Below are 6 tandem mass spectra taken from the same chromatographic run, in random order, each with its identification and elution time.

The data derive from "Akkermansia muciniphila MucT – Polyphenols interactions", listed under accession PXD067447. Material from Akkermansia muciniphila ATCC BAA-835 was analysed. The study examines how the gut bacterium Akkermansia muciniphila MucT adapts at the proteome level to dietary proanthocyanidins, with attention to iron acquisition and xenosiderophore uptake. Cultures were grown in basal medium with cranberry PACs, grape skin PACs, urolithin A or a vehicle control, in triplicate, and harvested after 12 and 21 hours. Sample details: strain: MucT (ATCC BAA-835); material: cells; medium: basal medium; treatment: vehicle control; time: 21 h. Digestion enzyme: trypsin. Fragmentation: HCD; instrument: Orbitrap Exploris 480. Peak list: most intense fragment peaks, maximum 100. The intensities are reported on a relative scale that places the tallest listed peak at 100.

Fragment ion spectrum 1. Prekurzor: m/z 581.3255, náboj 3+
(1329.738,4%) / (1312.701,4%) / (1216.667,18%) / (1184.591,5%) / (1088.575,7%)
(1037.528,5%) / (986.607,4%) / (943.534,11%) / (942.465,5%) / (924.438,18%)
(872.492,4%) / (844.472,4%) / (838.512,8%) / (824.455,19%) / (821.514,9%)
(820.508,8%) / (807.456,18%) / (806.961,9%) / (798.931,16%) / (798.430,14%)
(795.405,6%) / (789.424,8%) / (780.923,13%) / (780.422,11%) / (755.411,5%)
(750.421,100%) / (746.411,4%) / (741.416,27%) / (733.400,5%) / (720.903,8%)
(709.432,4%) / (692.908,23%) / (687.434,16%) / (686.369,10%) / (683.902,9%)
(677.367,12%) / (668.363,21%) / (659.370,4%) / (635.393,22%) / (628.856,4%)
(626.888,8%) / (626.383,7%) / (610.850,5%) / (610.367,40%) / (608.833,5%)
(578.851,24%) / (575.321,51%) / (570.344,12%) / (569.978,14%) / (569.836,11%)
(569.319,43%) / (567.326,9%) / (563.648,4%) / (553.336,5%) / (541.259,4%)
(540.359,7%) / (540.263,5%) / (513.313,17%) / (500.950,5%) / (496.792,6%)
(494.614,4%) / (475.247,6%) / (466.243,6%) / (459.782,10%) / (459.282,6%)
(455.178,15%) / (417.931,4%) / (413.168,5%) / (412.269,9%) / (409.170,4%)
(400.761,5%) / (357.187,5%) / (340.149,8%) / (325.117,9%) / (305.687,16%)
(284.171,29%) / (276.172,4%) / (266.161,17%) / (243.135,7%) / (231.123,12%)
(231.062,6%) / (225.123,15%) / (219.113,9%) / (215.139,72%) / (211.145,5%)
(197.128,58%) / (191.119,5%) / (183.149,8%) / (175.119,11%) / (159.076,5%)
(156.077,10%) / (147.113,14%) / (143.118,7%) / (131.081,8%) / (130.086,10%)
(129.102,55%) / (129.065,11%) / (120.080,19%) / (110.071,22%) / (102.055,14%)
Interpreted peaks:
- 147.113: y1
- 284.171: y2
- 412.269: y3
- 540.359: y4
- 687.434: y5
- 400.761: y6²⁺
- 578.851: y9²⁺
- 635.393: y10²⁺
- 692.908: y11²⁺
- 750.421: y12²⁺
- 806.961: y13²⁺
- 243.135: b2
- 942.465: b8
- 798.430: b13²⁺
- 129.102: y1-H2O
- 130.086: y1-NH3
- 266.161: y2-H2O
- 570.344: y9-NH3²⁺
- 626.383: y10-H2O²⁺
- 626.888: y10-NH3²⁺
- 683.902: y11-H2O²⁺
- 741.416: y12-H2O²⁺
- 225.123: b2-H2O
- 340.149: b3-H2O
- 455.178: b4-H2O
- 795.405: b7-H2O
- 924.438: b8-H2O
- 1037.528: b9-H2O
- 1184.591: b10-H2O
- 1312.701: b11-H2O
- 720.903: b12-H2O²⁺
- 789.424: b13-H2O²⁺
- 102.055: a1
- 215.139: a2
- 575.321: precursor-H2O³⁺
- 231.062: int DD
- 276.172: int FK
- 357.187: int ARE
- 110.071: imm. H
- 120.080: imm. F
- 798.931: b13²⁺ M+1
- 807.456: y13²⁺ M+1
Match: EIDDIAREIFKKHK
Match confidence: 99%
Looks chimeric with: GLLKPGEEPPLPPGAIR (3+), giving y1 175.119, y5 513.313, y6 610.367, y8 820.508, b8 824.455
RT: 26.7 min

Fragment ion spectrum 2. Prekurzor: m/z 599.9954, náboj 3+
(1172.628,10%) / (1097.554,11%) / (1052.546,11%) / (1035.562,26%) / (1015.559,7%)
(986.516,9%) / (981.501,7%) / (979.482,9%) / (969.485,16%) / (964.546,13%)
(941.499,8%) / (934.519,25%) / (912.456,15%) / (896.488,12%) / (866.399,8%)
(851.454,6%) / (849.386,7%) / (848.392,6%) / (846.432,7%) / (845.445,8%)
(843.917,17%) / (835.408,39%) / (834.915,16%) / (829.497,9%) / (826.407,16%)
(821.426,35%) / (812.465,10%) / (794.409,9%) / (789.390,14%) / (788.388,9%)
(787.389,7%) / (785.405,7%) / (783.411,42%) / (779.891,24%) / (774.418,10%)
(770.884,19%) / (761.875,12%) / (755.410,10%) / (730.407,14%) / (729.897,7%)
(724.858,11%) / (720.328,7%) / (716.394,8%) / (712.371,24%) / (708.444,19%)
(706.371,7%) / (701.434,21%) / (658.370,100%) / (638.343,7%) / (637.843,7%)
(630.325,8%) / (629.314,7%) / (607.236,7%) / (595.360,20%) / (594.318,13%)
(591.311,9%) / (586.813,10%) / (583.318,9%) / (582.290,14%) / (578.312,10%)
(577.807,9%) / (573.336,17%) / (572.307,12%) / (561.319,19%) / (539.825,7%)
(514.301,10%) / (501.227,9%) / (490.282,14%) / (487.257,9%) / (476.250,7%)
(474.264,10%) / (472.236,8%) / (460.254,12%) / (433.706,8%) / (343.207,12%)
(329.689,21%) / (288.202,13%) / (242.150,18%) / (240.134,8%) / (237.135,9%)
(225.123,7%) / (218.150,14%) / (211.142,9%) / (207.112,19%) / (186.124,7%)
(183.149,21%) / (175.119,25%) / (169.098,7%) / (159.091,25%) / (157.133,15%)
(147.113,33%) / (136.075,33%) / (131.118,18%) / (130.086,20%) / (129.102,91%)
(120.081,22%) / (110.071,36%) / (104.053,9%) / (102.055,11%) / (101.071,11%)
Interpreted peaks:
- 147.113: y1
- 218.150: y2
- 474.264: y5
- 573.336: y6
- 701.434: y7
- 829.497: y8
- 1015.559: y9
- 207.112: b4²⁺
- 712.371: b7
- 783.411: b8
- 969.485: b9
- 1097.554: b10
- 755.410: b14²⁺
- 129.102: y1-H2O
- 130.086: y1-NH3
- 812.465: y8-NH3
- 476.250: b9-H2O²⁺
- 941.499: a9
- 594.318: precursor-NH3³⁺
- 242.150: int ALG
- 101.071: imm. Q
- 102.055: imm. E
- 159.091: imm. W
Match: NRAALGEAWQKVANAAK
Match confidence: 99%
RT: 25.1 min

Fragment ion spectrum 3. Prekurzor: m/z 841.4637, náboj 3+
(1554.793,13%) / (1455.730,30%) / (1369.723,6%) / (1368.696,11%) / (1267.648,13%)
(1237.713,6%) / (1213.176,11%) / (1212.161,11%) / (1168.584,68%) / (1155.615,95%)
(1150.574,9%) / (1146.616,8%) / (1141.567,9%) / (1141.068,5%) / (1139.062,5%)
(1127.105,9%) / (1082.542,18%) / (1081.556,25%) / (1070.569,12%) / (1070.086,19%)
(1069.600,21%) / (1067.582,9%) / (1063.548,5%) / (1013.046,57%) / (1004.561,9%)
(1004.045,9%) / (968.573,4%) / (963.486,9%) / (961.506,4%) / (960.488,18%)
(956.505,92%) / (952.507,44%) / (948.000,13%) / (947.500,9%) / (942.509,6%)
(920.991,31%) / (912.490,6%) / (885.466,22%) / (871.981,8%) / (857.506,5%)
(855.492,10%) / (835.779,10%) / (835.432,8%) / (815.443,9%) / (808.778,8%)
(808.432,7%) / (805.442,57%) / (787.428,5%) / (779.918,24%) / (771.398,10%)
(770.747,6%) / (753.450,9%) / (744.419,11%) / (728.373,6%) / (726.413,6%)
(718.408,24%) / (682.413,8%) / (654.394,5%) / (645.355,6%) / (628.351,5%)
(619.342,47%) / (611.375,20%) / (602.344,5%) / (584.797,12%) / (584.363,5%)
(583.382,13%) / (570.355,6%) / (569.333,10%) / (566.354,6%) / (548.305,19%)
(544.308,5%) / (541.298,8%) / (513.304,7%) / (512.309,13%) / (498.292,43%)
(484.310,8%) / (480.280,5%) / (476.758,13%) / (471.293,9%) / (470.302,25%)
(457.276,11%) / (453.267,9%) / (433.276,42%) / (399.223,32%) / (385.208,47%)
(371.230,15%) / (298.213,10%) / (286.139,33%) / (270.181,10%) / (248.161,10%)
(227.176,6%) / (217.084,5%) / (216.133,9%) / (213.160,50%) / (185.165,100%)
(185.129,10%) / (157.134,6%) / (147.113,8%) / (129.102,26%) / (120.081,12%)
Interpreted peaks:
- 147.113: y1
- 248.161: y2
- 433.276: y4
- 548.305: y5
- 619.342: y6
- 718.408: y7
- 805.442: y8
- 952.507: y9
- 476.758: y9²⁺
- 1081.556: y10
- 1168.584: y11
- 584.797: y11²⁺
- 1267.648: y12
- 1368.696: y13
- 1455.730: y14
- 728.373: y14²⁺
- 1554.793: y15
- 885.466: y17²⁺
- 920.991: y18²⁺
- 956.505: y19²⁺
- 1013.046: y20²⁺
- 1069.600: y21²⁺
- 1127.105: y22²⁺
- 1155.615: y23²⁺
- 770.747: y23³⁺
- 1212.161: y24²⁺
- 213.160: b2
- 270.181: b3
- 385.208: b4
- 498.292: b5
- 611.375: b6
- 682.413: b7
- 753.450: b8
- 968.573: b10
- 129.102: y1-H2O
- 787.428: y8-H2O
- 1063.548: y10-H2O
- 1150.574: y11-H2O
- 947.500: y19-H2O²⁺
- 948.000: y19-NH3²⁺
- 1004.045: y20-H2O²⁺
- 1146.616: y23-H2O²⁺
- 480.280: b5-H2O
- 569.333: b12-NH3²⁺
- 1237.713: b13-H2O
- 185.165: a2
- 583.382: a6
- 835.779: precursor-NH3³⁺
- 157.134: int IA-CO
- 185.129: int IA
- 216.133: int SK
- 217.084: int SE
- 227.176: int LI
- 286.139: int LGD
- 298.213: int LIA
- 399.223: int LGDL
- 120.081: imm. F
Match: VLGDLIAASKVSTVSEFSVADGKTK
Match confidence: 99%
RT: 31.6 min

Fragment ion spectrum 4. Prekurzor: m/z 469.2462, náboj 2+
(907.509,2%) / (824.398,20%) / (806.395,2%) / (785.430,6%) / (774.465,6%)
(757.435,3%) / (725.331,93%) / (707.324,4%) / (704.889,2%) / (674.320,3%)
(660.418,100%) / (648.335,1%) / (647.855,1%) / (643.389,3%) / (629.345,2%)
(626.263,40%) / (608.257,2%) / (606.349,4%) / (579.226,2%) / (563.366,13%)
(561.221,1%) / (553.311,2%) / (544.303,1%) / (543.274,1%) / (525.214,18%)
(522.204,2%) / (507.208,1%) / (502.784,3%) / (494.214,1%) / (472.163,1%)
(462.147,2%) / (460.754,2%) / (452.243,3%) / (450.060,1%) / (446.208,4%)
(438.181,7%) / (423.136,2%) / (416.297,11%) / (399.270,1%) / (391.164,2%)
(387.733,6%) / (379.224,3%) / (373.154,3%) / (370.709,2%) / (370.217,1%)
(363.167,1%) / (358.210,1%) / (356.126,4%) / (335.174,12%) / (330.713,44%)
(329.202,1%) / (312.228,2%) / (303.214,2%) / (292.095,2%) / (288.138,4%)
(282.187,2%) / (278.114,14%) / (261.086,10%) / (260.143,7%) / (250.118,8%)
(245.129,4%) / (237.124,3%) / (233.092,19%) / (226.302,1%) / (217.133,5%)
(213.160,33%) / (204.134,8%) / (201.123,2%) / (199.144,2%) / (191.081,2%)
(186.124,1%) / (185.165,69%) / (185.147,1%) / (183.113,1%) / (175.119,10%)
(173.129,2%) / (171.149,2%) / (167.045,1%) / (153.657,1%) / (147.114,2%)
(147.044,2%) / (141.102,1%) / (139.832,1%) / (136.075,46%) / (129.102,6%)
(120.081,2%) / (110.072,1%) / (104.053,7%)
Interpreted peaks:
- 147.114: y1
- 204.134: y2
- 335.174: y3
- 438.181: y4
- 525.214: y5
- 626.263: y6
- 725.331: y7
- 363.167: y7²⁺
- 824.398: y8
- 213.160: b2
- 312.228: b3
- 129.102: y1-H2O
- 186.124: y2-H2O
- 507.208: y5-H2O
- 608.257: y6-H2O
- 707.324: y7-H2O
- 806.395: y8-H2O
- 185.165: a2
- 171.149: int VV-CO
- 173.129: int VT-CO
- 183.113: int VT-H2O
- 199.144: int VV
- 201.123: int VT
- 292.095: int TSC
- 391.164: int VTSC
- 423.136: int TSCM
- 104.053: imm. M
Match: IVVTSCMGK
Match confidence: 99%
Looks chimeric with: YNPFLKR (2+), giving y1 175.119, b2 278.114, y2 303.214, y3 416.297, y4 563.366, y5 660.418, y6 774.465
RT: 18.2 min

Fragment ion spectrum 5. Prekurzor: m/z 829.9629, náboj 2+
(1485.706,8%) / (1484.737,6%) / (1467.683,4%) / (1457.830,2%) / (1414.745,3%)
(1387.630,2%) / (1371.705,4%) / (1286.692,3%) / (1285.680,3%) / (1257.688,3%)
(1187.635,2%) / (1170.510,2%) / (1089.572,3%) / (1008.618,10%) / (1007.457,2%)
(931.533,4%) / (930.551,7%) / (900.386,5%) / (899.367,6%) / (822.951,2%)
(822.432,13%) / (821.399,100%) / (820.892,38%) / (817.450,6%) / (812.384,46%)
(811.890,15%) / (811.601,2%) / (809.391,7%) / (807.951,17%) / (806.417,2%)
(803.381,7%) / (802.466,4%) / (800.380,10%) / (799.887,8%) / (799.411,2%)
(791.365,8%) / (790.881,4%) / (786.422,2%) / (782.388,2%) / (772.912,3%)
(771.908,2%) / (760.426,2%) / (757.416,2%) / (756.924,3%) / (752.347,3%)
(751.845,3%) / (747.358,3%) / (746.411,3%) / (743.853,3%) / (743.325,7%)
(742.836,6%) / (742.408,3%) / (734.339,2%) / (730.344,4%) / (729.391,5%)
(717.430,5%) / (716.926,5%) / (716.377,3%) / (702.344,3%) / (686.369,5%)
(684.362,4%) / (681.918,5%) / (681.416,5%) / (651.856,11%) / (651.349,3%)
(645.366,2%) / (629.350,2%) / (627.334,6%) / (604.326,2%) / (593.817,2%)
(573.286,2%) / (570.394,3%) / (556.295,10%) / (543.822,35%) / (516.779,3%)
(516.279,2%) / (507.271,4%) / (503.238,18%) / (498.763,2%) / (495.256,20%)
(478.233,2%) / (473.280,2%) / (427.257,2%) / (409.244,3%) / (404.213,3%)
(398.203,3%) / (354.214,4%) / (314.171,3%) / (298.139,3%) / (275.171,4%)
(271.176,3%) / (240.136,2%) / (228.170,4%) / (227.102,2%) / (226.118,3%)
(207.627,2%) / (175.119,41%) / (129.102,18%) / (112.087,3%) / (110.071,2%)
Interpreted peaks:
- 175.119: y1
- 473.280: y4
- 645.366: y6
- 746.411: y7
- 817.450: y8
- 930.551: y9
- 543.822: y10²⁺
- 651.856: y12²⁺
- 716.377: y13²⁺
- 228.170: b2
- 573.286: b5
- 729.391: b6
- 593.817: b11²⁺
- 1257.688: b12
- 629.350: b12²⁺
- 1371.705: b13
- 686.369: b13²⁺
- 271.176: y2-NH3
- 1285.680: y12-NH3
- 1414.745: y13-NH3
- 771.908: y14-NH3²⁺
- 112.087: imm. R-NH3
- 1286.692: y12-NH3 M+1
Match: VKETDRIATTAANLR
Match confidence: 99%
RT: 16.3 min

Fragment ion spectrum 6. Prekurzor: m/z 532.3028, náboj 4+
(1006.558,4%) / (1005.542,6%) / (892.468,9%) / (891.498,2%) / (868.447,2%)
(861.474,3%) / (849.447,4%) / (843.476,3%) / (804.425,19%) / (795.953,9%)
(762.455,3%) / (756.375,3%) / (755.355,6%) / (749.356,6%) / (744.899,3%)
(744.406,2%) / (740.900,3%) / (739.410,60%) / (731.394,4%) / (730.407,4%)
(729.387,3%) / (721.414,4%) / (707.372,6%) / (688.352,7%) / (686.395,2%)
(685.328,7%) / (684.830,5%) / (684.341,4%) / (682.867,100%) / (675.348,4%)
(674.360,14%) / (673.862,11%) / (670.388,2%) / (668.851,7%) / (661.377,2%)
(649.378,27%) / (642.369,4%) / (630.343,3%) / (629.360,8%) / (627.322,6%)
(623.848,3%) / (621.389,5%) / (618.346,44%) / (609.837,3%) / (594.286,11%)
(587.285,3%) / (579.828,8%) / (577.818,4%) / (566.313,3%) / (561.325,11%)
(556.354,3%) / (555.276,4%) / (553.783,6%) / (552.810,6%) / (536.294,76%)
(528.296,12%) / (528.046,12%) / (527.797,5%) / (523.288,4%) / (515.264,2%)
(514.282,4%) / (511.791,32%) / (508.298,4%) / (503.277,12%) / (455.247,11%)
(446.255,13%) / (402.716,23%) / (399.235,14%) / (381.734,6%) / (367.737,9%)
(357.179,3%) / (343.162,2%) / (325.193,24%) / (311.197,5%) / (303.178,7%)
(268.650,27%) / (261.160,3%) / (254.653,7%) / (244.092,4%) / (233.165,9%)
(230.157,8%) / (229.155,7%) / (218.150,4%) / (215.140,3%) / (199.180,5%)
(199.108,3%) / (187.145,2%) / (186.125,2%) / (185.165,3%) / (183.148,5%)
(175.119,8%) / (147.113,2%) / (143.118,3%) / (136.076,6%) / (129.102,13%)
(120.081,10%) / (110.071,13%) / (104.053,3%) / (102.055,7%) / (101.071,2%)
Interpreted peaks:
- 175.119: y1
- 303.178: y2
- 455.247: y7²⁺
- 511.791: y8²⁺
- 561.325: y9²⁺
- 618.346: y10²⁺
- 682.867: y11²⁺
- 739.410: y12²⁺
- 795.953: y13²⁺
- 399.235: b3
- 536.294: b4
- 268.650: b4²⁺
- 649.378: b5
- 325.193: b5²⁺
- 762.455: b6
- 381.734: b6²⁺
- 891.498: b7
- 446.255: b7²⁺
- 1005.542: b8
- 503.277: b8²⁺
- 552.810: b9²⁺
- 642.369: y5-NH3
- 892.468: y7-NH3
- 609.837: y10-NH3²⁺
- 673.862: y11-H2O²⁺
- 674.360: y11-NH3²⁺
- 730.407: y12-H2O²⁺
- 508.298: a4
- 527.797: precursor-H2O⁴⁺
- 528.046: precursor-NH3⁴⁺
- 244.092: int EN
- 343.162: int ENV
- 357.179: int IEN
- 101.071: imm. Q
- 102.055: imm. E
- 110.071: imm. H
- 136.076: imm. Y
- 528.296: precursor-NH3⁴⁺ M+1
Match: RLEHLIENVLSYSRLQR
Match confidence: 99%
RT: 33.3 min